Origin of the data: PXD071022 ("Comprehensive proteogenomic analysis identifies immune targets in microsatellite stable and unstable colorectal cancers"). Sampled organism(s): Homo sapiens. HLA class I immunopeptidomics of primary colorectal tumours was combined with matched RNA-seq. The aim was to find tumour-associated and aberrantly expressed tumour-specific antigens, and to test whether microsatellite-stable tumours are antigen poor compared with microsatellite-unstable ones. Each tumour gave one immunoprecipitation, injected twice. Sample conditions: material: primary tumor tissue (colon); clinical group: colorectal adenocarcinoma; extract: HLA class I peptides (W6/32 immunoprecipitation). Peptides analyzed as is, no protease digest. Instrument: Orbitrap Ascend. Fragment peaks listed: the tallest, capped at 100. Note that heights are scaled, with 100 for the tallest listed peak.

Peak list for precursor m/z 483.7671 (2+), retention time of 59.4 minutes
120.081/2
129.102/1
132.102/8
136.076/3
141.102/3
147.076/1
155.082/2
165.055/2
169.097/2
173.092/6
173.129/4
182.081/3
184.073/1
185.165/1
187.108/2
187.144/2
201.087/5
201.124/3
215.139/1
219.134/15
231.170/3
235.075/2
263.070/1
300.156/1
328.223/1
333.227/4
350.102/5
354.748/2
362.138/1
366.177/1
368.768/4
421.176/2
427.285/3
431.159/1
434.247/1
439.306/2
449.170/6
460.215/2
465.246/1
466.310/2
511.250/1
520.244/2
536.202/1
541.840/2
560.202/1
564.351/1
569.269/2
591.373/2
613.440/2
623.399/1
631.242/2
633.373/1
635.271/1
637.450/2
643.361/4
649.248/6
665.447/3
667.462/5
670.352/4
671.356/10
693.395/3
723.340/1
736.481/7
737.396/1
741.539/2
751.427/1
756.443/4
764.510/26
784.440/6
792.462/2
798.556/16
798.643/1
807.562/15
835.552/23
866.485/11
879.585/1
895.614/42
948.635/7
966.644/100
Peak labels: 132.102: y1; 231.170: y2; 328.223: y3; 564.351: y5; 693.395: y6; 792.462: y7; 147.076: a2
Sequence: SSVEVHPVL
ID confidence: 90%
Precursor mass error: +1.5 ppm; Backbone bonds with an ion: 6 of 8; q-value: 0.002; Protein's organism: Homo sapiens
Further peaks fit a co-eluting peptide: APGKRILVL/2 at m/z 483.83, with 169.097: b2; 613.440: y5; 623.399: b6; 736.481: b7; 741.539: y6; 798.556: y7; 835.552: b8; 895.614: y8